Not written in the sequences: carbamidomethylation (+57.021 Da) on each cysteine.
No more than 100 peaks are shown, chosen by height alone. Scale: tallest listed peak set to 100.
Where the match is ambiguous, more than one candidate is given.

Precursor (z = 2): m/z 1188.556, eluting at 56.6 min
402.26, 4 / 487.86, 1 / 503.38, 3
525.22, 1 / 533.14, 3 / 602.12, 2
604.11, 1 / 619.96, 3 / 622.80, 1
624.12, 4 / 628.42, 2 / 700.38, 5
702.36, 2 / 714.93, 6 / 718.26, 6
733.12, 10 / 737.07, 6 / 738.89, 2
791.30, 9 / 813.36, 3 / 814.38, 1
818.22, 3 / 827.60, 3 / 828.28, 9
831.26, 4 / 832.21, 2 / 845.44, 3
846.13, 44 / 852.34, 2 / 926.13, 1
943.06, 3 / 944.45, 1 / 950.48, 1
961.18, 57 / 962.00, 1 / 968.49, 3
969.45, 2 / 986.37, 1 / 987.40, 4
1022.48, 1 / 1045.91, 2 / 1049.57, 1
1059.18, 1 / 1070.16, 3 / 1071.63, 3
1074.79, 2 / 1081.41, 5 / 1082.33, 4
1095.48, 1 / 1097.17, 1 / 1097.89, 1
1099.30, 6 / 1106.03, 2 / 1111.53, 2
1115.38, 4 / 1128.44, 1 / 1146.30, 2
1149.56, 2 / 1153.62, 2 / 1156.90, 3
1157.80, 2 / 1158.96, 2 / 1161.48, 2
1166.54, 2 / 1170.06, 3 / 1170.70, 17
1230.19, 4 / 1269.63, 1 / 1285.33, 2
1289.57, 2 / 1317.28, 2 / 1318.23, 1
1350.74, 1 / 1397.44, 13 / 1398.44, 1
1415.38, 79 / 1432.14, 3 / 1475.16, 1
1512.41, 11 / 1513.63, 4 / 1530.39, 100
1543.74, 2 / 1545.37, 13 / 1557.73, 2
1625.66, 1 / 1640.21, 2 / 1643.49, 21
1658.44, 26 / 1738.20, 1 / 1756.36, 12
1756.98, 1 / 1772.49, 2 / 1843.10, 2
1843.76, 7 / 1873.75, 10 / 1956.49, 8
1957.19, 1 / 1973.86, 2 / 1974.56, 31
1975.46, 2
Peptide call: VCCLSIIDPGDSDIINTTPASQ (0.99)
Mods: only the fixed ones
Formula: C98H162N26O38S2
Protein: 60S ribosomal protein L30 (Os05g0490100, B9FKW1)
Precursor neutral mass: 2375.097 Da
Residues the ladder does not order: V1-L4, P9-G10, D13-I14, P19-Q22
Interpreted peaks: 1530.39 = y15, 1415.38 = y14, 961.18 = b8, 846.13 = b7, 1974.56 = b18, 1658.44 = b15, 1643.49 = y16, 1397.44 = y14-H2O, 1545.37 = b14, 1756.36 = y17, 1512.41 = y15-H2O, 733.12 = b6, 1873.75 = b17, 828.28 = b7-H2O, 1843.76 = y18, 714.93 = b6-H2O, 718.26 = y7, 831.26 = y8, 1115.38 = b10, 1230.19 = b11, 533.14 = b4, 943.06 = b8-H2O, 619.96 = b5, 818.22 = a7, 1317.28 = b12, 1772.49 = b16, 1975.46 = b18 13C, 832.21 = y8 13C, 1318.23 = b12 13C, 962.00 = b8 13C

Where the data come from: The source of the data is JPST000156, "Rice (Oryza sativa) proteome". Sample from Oryza sativa. Tryptic digests of cultured rice cell proteins, optionally fractionated by SCX or IEF; nanoLC-MS/MS on an LTQ Orbitrap hybrid ion trap-orbitrap. Sample details: material: undifferentiated cultured cells; extract: tryptic digest; fraction: SCX flow-through. The proteins underwent trypsin digestion. Instrument and fragmentation method: LTQ Orbitrap, CID. Expect fragment mass errors of up to 0.5 m/z.